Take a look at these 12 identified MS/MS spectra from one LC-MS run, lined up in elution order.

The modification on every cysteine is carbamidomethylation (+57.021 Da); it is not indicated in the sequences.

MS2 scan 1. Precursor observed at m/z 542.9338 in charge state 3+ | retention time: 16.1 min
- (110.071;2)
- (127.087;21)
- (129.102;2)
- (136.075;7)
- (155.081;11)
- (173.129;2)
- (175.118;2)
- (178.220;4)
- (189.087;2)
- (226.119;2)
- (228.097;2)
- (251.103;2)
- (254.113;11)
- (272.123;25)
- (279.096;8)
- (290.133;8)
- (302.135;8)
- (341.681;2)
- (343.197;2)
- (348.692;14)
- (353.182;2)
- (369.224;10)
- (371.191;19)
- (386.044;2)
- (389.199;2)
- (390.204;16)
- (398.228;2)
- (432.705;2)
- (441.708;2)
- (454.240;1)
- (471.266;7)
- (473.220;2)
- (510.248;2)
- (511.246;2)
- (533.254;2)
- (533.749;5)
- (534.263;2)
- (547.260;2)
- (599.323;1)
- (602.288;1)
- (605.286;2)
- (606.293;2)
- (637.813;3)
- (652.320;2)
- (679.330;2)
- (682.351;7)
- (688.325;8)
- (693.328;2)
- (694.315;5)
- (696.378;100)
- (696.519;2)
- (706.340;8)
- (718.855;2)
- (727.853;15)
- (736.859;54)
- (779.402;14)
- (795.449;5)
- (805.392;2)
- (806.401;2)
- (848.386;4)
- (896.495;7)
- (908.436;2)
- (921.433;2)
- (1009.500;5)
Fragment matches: 175.12 y1 +R, 369.22 y3 +PP, 682.35 y6 +PSE, 341.68 y6^2, 779.40 y7 +P, 390.20 y7^2, 908.44 y8 +E, 1009.50 y9 +T, 602.29 y11^2 +GH, 637.81 y12^2 +A, 688.33 y13^2 +T, 736.86 y14^2 +P, 155.08 b2 +GP, 353.18 b4 +PT, 848.39 b9, 473.22 b10^2 +P, 679.33 y13-H2O^2, 727.85 y14-H2O^2, 127.09 a2, 605.29 int. PPSEPP, 110.07 imm. H
First choice: GPPTAGHTEPPSEPPR [0.99]
Theoretical neutral mass: 1625.7798 Da

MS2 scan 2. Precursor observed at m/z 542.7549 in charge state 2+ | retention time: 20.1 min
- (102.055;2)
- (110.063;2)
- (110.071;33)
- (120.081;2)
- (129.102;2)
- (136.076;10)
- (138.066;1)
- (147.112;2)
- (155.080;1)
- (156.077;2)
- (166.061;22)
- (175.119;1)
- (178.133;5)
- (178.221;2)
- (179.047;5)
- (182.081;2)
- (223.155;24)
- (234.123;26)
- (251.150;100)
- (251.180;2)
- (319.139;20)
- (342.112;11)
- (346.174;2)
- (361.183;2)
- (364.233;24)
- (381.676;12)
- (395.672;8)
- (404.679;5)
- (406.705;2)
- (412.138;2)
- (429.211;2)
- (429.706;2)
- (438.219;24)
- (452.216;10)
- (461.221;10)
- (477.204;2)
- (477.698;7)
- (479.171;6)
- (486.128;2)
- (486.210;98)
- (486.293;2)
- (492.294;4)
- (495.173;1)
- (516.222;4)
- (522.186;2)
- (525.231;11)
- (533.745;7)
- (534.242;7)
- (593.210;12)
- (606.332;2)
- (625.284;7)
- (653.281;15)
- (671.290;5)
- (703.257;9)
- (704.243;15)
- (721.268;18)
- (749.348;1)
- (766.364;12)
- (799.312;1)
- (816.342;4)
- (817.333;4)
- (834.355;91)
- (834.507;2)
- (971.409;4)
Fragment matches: 182.08 y1 +Y, 319.14 y2 +H, 479.17 y3 +C, 593.21 y4 +N, 721.27 y5 +Q, 834.36 y6 +L, 971.41 y7 +H, 486.21 y7^2, 251.15 b2 +LH, 364.23 b3 +L, 492.29 b4 +Q, 606.33 b5 +N, 766.36 b6 +C, 452.22 b7^2 +H, 704.24 y5-NH3, 817.33 y6-NH3, 477.70 y7-NH3^2, 223.16 a2, 533.75 precursor-H2O^2, 534.24 precursor-NH3^2, 412.14 int. NCH, 516.22 int. LQNC, 110.07 imm. H, 136.08 imm. Y
First choice: LHLQNCHY [0.99]
Theoretical neutral mass: 1083.4920 Da

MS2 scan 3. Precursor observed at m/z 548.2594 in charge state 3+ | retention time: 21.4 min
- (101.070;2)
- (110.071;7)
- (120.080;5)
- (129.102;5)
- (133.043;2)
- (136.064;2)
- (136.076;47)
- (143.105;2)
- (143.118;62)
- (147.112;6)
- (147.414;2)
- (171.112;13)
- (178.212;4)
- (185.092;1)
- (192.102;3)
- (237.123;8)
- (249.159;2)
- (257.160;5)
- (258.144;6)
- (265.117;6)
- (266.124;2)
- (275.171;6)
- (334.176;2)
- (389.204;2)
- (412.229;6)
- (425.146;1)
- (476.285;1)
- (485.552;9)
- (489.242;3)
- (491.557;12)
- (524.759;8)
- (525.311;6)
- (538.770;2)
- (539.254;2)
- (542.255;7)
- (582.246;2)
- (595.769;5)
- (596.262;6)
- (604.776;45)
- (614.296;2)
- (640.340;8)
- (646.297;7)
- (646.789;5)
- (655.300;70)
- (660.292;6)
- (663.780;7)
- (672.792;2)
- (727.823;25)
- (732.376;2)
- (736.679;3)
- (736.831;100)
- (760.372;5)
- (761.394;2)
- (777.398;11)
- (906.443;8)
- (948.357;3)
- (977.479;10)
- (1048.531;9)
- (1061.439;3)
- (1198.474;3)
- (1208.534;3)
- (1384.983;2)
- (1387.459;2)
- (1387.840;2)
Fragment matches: 147.11 y1 +K, 275.17 y2 +Q, 412.23 y3 +H, 525.31 y4 +L, 640.34 y5 +D, 777.40 y6 +H, 389.20 y6^2, 906.44 y7 +E, 977.48 y8 +A, 489.24 y8^2, 524.76 y9^2 +A, 1208.53 y10 +C, 604.78 y10^2, 655.30 y11^2 +T, 736.83 y12^2 +Y, 491.56 y12^3, 171.11 b2 +GL, 334.18 b3 +Y, 129.10 y1-H2O, 257.16 y2-H2O, 258.14 y2-NH3, 760.37 y6-NH3, 595.77 y10-H2O^2, 596.26 y10-NH3^2, 646.30 y11-H2O^2, 646.79 y11-NH3^2, 727.82 y12-H2O^2, 143.12 a2, 542.26 precursor-H2O^3, 237.12 int. YT-CO, 265.12 int. YT, 266.12 int. HQ, 425.15 int. YTC, 101.07 imm. Q, 110.07 imm. H, 133.04 imm. C(cam), 136.08 imm. Y
First choice: GLYTCAAEHDLHQK [0.99]
Theoretical neutral mass: 1641.7569 Da

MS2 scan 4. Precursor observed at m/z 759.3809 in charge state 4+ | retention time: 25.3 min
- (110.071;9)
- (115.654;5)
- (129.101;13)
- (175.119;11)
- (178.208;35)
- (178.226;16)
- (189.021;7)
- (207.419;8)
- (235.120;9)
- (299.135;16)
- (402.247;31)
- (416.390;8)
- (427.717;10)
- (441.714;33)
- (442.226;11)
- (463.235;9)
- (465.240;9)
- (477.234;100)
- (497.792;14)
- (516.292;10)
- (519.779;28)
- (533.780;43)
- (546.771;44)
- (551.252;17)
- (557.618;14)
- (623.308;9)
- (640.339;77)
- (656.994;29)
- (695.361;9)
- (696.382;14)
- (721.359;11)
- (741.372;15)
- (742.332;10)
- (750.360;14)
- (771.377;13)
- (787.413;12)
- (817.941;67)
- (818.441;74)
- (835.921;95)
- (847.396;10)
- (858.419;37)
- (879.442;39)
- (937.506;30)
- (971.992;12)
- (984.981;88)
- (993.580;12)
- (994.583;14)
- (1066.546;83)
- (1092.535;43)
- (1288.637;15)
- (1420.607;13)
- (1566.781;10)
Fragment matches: 175.12 y1 +R, 640.34 y6, 771.38 y7 +M, 858.42 y8 +S, 1092.54 y10 +PH, 546.77 y10^2, 1288.64 y12 +PV, 695.36 y13^2 +T, 787.41 y15^2 +PS, 835.92 y16^2 +P, 557.62 y16^3, 879.44 y17^2 +S, 984.98 y19^2 +PN, 656.99 y19^3, 551.25 b6, 441.71 b9^2 +PPH, 477.23 b10^2 +A, 1066.55 b11 +I, 533.78 b11^2, 971.99 b20^2, 623.31 y6-NH3, 235.12 int. HP, 299.14 int. PNS, 516.29 int. PPHAI, 110.07 imm. H
First choice: PGSTAHPPHAIPNSPPSTPVPHSMPPSPSR [0.90]
Theoretical neutral mass: 3033.4879 Da

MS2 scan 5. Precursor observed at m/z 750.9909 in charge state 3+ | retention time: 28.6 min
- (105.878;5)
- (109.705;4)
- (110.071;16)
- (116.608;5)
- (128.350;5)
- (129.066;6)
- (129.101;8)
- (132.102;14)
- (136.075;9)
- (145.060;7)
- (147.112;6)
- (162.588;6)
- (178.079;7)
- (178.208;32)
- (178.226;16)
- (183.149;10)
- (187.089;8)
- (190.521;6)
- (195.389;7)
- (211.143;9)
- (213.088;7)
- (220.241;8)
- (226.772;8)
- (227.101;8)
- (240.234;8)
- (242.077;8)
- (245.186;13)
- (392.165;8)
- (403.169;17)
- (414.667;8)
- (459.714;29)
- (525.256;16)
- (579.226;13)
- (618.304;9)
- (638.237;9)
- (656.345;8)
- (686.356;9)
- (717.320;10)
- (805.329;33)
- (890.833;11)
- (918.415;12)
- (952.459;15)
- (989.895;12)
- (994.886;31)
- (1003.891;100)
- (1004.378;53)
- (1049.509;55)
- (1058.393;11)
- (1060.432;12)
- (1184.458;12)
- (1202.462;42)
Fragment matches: 132.10 y1 +L, 245.19 y2 +L, 952.46 y8, 1049.51 y9 +P, 525.26 y9^2, 145.06 b2 +GS, 1058.39 b11, 1202.46 b13 +GS, 890.83 b18^2, 1003.89 b20^2 +PE, 1060.43 b21^2 +L, 242.08 b3-H2O, 1184.46 b13-H2O, 994.89 b20-H2O^2, 129.07 int. AG, 227.10 int. PE, 579.23 int. PPCHS, 110.07 imm. H, 1004.38 b20^2 13C
First choice: GSDTDSEHSAAGSPPCHSPELL [0.90]
Theoretical neutral mass: 2249.9495 Da

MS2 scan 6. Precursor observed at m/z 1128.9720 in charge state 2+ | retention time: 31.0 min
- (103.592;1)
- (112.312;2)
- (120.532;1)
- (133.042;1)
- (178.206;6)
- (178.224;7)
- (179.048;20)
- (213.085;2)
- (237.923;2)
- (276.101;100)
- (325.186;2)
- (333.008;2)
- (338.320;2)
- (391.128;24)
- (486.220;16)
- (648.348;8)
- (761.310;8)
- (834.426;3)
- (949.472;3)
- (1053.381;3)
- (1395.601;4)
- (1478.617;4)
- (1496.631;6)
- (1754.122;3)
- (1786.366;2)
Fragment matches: 179.05 y1 +C, 276.10 y2 +P, 391.13 y3 +D, 761.31 y7, 648.35 b6, 834.43 b7 +W, 1395.60 b12, 1496.63 b13 +T, 325.19 b3-H2O, 1478.62 b13-H2O, 213.09 int. DP, 486.22 int. PSSVD, 133.04 imm. C(cam)
First choice: LTQPHAWDEDSDTPSSVDPC [0.90]
Theoretical neutral mass: 2255.9277 Da

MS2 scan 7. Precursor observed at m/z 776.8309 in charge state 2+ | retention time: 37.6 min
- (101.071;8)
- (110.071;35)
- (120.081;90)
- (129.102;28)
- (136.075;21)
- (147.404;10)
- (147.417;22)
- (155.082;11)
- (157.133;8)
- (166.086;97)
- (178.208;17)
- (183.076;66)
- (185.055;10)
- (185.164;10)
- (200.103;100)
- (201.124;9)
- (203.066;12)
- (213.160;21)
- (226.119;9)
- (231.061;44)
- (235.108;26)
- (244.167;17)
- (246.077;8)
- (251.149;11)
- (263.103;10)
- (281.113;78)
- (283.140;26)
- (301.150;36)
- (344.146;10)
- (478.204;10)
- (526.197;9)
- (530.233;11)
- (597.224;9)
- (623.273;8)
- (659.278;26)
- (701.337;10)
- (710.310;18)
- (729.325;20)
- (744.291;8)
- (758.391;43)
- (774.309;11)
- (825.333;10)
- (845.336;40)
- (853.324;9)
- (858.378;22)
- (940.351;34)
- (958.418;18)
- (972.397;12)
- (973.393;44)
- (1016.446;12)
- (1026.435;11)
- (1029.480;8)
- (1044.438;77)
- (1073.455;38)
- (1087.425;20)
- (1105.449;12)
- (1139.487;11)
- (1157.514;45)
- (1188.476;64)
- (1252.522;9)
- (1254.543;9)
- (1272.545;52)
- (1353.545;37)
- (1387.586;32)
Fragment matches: 166.09 y1 +F, 281.11 y2 +D, 1105.45 y10, 1252.52 y11 +F, 1353.55 y12 +T, 200.10 b2 +AQ, 301.15 b3 +T, 729.33 b7, 858.38 b8 +E, 973.39 b9 +D, 1044.44 b10 +A, 1157.51 b11 +L, 1272.55 b12 +D, 1387.59 b13 +D, 263.10 y2-H2O, 1087.43 y10-H2O, 183.08 b2-NH3, 283.14 b3-H2O, 478.20 b9-H2O^2, 1026.44 b10-H2O, 1139.49 b11-H2O, 1254.54 b12-H2O, 701.34 a7, 1016.45 a10, 203.07 int. DD-CO, 231.06 int. DD, 235.11 int. FS, 344.15 int. LDD, 101.07 imm. Q, 110.07 imm. H, 120.08 imm. F
First choice: AQTFSGHEDALDDF [0.99]
Theoretical neutral mass: 1551.6478 Da

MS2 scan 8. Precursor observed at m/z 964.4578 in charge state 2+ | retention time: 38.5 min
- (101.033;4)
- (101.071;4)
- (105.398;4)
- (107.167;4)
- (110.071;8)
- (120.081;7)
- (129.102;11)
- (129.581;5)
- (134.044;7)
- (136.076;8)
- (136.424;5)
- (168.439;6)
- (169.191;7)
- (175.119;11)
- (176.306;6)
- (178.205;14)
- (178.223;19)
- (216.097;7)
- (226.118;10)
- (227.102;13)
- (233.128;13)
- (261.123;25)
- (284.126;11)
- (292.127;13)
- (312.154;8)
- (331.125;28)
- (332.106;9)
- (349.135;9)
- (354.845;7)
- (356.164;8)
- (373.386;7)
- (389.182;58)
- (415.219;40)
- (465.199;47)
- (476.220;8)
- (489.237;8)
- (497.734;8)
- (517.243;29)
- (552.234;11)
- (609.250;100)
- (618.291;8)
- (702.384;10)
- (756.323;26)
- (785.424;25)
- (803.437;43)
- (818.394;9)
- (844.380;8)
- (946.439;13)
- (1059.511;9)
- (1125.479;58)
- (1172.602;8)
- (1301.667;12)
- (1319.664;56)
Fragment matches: 134.04 y1 +D, 349.14 y3 +QS, 609.25 y5 +PY, 756.32 y6 +F, 1125.48 y11, 702.38 b6, 803.44 b7 +T, 1172.60 b12, 1319.66 b13 +F, 331.13 y3-H2O, 332.11 y3-NH3, 785.42 b7-H2O, 1301.67 b13-H2O, 216.10 int. QS, 233.13 int. PY-CO, 261.12 int. PY, 292.13 int. YQ, 389.18 int. PYQ, 476.22 int. PYQS, 517.24 int. PGSGAF, 101.07 imm. Q, 120.08 imm. F, 136.08 imm. Y
First choice: LKESLMTPGSGAFPYQSD [0.90]
Theoretical neutral mass: 1926.9033 Da

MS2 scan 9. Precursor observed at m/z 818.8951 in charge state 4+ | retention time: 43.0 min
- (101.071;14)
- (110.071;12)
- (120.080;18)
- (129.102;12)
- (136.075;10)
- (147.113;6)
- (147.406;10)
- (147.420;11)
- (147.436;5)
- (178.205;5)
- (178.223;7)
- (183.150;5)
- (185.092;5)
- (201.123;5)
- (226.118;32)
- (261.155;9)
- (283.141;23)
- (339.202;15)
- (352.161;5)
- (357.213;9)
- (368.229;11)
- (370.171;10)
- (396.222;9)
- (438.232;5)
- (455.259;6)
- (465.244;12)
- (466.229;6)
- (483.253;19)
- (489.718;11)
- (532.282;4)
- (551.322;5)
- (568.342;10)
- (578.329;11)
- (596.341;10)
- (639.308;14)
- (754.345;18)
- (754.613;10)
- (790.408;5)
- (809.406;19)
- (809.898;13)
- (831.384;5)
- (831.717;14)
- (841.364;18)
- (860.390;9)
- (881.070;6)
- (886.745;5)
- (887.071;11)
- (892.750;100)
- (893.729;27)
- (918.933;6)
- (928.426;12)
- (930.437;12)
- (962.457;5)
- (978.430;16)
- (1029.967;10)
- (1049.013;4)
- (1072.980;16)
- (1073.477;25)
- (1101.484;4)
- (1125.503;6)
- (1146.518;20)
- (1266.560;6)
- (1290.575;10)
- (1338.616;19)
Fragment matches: 147.11 y1 +K, 261.16 y2 +N, 639.31 y5 +YSQ, 754.35 y6 +D, 841.36 y7 +S, 978.43 y8 +H, 489.72 y8^2, 1125.50 y9 +F, 928.43 y15^2, 1072.98 y18^2 +STT, 1146.52 y19^2 +F, 831.38 y21^3 +SL, 860.39 y22^3 +S, 1338.62 y23^2 +P, 892.75 y23^3, 930.44 y24^3 +I, 201.12 b2 +LS, 483.25 b5 +GPQ, 596.34 b6 +I, 129.10 y1-H2O, 465.24 b5-H2O, 466.23 b5-NH3, 578.33 b6-H2O, 455.26 a5, 568.34 a6, 185.09 int. PS, 226.12 int. PQ, 283.14 int. GPQ, 339.20 int. PQI, 370.17 int. SGPQ, 396.22 int. GPQI, 532.28 int. PSSLF, 101.07 imm. Q, 110.07 imm. H, 120.08 imm. F, 136.08 imm. Y, 831.72 y21^3 13C, 1073.48 y18^2 13C
First choice: LSGPQIPSSLFSTTHETSLYFHSDYSQNK via the M+1 peak [0.99]
Theoretical neutral mass: 3270.5469 Da

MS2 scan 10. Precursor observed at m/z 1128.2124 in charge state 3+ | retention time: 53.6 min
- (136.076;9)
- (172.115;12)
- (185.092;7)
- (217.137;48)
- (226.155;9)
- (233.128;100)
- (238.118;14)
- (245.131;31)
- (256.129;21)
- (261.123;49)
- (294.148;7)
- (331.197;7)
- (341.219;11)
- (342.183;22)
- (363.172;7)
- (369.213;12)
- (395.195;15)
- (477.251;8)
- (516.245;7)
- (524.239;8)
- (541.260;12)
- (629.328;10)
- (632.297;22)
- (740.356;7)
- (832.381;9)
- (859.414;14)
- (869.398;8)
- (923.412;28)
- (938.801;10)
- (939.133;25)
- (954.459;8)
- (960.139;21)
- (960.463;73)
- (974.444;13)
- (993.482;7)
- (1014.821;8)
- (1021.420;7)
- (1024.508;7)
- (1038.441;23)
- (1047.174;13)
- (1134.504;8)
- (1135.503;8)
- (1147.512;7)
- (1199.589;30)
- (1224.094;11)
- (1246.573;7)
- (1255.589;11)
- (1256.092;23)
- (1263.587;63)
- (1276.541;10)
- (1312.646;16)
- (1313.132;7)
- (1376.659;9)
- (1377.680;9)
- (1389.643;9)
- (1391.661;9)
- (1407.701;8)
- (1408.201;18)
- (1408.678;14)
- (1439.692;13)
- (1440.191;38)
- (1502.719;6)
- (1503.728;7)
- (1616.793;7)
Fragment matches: 294.15 y2 +M(+15.99)K, 395.20 y3 +T, 524.24 y4 +E, 923.41 y8, 1038.44 y9 +N(+0.98), 1263.59 y11 +PK, 632.30 y11^2, 1376.66 y12 +L, 1255.59 y21^2, 1439.69 y25^2, 245.13 b2 +ML, 342.18 b3 +P, 331.20 y3-CH4SO, 859.41 y8-CH4SO, 974.44 y9-CH4SO, 1021.42 y9-NH3, 1199.59 y11-CH4SO, 1407.70 y25-CH4SO^2, 217.14 a2, 238.12 int. PSA-H2O, 256.13 int. PSA, 369.21 int. PSAL, 516.25 int. PYPSA, 541.26 int. PSALGD, 629.33 int. PYPSAL, 136.08 imm. Y, 1256.09 y21^2 13C, 1377.68 y12 13C, 1408.20 y25-CH4SO^2 13C, 1440.19 y25^2 13C
First choice: MLPYPSALGDQYWEEILLPKN(+0.98)GENVETM(+15.99)K [0.90]
Theoretical neutral mass: 3381.6149 Da

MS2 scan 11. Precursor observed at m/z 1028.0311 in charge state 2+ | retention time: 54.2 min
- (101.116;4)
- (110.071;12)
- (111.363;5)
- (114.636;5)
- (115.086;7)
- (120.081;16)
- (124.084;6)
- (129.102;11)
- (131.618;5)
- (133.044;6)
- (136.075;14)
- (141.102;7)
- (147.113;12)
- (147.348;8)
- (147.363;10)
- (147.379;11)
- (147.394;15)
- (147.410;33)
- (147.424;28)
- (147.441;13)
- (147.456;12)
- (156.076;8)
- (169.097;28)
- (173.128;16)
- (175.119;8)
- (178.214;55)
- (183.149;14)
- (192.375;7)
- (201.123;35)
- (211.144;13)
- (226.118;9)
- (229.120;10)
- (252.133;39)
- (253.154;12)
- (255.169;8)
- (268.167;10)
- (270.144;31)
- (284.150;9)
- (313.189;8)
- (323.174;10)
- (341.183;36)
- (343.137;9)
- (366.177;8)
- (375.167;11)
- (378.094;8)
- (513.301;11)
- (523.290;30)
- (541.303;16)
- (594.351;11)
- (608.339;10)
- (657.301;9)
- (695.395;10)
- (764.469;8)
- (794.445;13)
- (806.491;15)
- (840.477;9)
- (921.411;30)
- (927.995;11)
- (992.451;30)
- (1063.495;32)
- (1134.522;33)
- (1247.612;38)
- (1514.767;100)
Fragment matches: 156.08 y1 +H, 657.30 y5, 921.41 y7 +TY, 992.45 y8 +A, 1063.50 y9 +A, 1134.52 y10 +A, 1247.61 y11 +L, 1514.77 y14 +PAV, 201.12 b2 +LS, 541.30 b6, 523.29 b6-H2O, 173.13 a2, 513.30 a6, 252.13 int. PAT-H2O, 268.17 int. PAV, 270.14 int. PAT, 341.18 int. PATA, 110.07 imm. H, 136.08 imm. Y
First choice: LSPATAPAVLAAATYLQMEH [0.90]
Theoretical neutral mass: 2054.0507 Da

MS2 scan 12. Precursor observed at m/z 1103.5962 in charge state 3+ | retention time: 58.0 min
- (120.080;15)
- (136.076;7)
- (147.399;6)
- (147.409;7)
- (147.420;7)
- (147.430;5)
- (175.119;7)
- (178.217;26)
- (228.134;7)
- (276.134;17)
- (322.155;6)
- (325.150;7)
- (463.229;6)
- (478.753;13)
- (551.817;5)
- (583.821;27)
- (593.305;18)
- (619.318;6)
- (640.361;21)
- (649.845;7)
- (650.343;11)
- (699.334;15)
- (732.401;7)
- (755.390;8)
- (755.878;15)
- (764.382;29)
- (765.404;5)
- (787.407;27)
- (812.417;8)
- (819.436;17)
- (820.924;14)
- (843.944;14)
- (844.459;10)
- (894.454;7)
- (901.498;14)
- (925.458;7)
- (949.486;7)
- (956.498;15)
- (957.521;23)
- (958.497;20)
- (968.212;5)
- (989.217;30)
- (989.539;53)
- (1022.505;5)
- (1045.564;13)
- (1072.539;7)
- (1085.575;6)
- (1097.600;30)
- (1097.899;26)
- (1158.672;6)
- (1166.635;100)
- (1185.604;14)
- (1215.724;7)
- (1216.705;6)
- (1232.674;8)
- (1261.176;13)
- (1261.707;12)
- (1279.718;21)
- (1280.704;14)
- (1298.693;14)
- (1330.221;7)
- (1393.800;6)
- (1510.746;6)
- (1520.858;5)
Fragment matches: 175.12 y1 +R, 619.32 y5, 732.40 y6 +L, 819.44 y7 +S, 956.50 y8 +H, 478.75 y8^2, 1166.64 y10 +PL, 583.82 y10^2, 1279.72 y11 +I, 640.36 y11^2, 1520.86 y13 +QI, 1232.67 y21^2, 1261.18 y22^2 +G, 989.22 y26^3, 228.13 b2 +QV, 650.34 b6, 787.41 b7 +H, 764.38 b14^2, 820.92 b15^2 +I, 894.45 b16^2 +F, 958.50 b17^2 +Q, 551.82 y10-CH4SO^2, 1215.72 y11-CH4SO, 1261.71 y11-H2O, 325.15 b3-H2O, 699.33 b13-NH3^2, 1510.75 b14-NH3, 812.42 b15-NH3^2, 949.49 b17-H2O^2, 276.13 int. FQ, 120.08 imm. F, 989.54 y26^3 13C, 1280.70 y11 13C
First choice: QVDPPLHGPPNDFLIFQIIPLHSLSIM(+15.99)PR via the M+1 peak [0.99]
Theoretical neutral mass: 3306.7587 Da

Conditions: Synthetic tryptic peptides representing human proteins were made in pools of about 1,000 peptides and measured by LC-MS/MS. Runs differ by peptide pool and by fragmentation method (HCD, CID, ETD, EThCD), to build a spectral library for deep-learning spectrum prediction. Measured on Orbitrap Fusion ETD (HCD). These are synthetic peptides, not a digest.